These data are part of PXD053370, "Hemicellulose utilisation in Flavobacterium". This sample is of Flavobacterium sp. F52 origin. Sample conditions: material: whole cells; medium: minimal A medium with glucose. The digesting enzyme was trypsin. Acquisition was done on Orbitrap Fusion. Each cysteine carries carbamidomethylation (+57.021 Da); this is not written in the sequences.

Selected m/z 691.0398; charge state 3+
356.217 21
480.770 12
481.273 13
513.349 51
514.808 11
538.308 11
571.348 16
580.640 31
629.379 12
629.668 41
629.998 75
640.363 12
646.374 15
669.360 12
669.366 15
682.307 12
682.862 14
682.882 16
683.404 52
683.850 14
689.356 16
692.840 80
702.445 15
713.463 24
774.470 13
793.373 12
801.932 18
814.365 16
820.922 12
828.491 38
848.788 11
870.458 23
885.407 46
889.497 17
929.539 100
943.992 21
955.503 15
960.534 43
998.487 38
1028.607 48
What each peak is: 629.998 = y17^3+ isotope; 885.407 = b8; 960.534 = y9; 629.668 = y17^3+; 998.487 = b9; 580.640 = y16^3+; 870.458 = y16^2+; 943.992 = y17^2+; 801.932 = y15^2+; 889.497 = y8; 814.365 = b7; 646.374 = y6; 774.470 = y7; 481.273 = y9^2+ isotope; 480.770 = y9^2+
Proposed sequence: AIFHETDALIAN[Deamidated]KVDTALK
Probability: 0.99
Modifications: deamidation on N12
Elemental formula: C93H151N23O30
Theoretical neutral mass: 2070.0997 Da
Mass error: -1.0 ppm
Bond coverage: 10 of 18
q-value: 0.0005
Neutral mass: 2070.098 Da